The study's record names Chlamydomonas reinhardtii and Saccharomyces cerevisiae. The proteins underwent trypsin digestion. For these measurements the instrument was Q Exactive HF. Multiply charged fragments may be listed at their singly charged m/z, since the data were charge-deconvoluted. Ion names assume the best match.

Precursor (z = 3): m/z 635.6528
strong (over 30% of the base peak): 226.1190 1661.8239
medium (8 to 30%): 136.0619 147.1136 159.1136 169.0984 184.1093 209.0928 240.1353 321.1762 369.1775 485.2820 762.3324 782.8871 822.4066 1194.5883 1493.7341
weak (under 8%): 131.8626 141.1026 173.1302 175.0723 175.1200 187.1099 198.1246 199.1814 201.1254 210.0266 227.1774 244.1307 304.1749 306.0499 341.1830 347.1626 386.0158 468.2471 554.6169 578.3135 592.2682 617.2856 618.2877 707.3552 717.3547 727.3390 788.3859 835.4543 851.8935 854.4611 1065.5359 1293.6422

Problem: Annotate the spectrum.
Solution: int(PA-28) 141.1026, y1 147.1136, int(PA) 169.0984, int(SS) 175.0723, b2-18 226.1190, int(PAA) 240.1353, b2 244.1307, y3 321.1762, b3 341.1830, int(PAAE) 369.1775, int(PAAEV) 468.2471, y15^3 554.6169, y5 578.3135, y6 707.3552, y14^2 782.8871, b8-18 822.4066, y7 835.4543, y9 1065.5359, y10 1194.5883, y11 1293.6422, y13 1493.7341, y15 1661.8239

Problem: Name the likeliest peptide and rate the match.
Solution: DKPAAEVEETKEKESSK
Match confidence: 99%
Next best: n/a